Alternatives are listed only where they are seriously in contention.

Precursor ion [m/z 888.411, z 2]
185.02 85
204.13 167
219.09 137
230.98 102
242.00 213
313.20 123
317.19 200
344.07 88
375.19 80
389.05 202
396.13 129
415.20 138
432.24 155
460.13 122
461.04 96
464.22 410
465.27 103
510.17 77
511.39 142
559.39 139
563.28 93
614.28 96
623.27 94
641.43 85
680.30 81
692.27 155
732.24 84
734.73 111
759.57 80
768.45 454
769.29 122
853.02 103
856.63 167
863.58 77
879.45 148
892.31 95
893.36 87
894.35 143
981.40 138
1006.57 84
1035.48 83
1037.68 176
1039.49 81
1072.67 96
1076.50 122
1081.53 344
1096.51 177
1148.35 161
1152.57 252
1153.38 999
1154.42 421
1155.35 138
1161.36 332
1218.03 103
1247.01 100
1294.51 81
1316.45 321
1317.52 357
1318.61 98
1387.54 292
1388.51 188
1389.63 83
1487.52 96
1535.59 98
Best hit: LGAM[Oxidation]AYGDSSDEVFLGK
Certainty: 0.99
Mods: oxidation on M4; Formula: C77H118N18O28S; Share of listed intensity explained: 47%; Bonds covered: 12 of 16; Source protein: ATP-dependent zinc metalloprotease FtsH (ftsH, D6GSH1); Species: Filifactor alocis; Observed mass: 1774.807 Da
What each peak is:
  204.13 y2 +GK
  317.19 y3 +L
  464.22 y4 +F
  563.28 y5 +V
  692.27 y6 +E
  894.35 y8 +SD
  981.40 y9 +S
  1096.51 y10 +D
  1153.38 y11 +G
  1316.45 y12 +Y
  1387.54 y13 +A
  242.00 b3 +LGA
  389.05 b4 +M[Oxidation]
  460.13 b5 +A
  623.27 b6 +Y
  680.30 b7 +G
  759.57 y14-NH3++
  1294.51 b13-H2O
  432.24 a5
  879.45 precursor-H2O++
  465.27 y4 iso1
  1154.42 y11 iso1
  1388.51 y13 iso1

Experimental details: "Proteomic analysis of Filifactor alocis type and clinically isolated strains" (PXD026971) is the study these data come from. organism=Filifactor alocis. Sample conditions: material: cells; medium: fastidious anaerobe agar; time: 3 days; extract: tryptic digest (PreOmics iST). Digestion protease: trypsin. MS instrument: Orbitrap Fusion | fragmentation: HCD. Fragment m/z values are accurate only to about 0.5.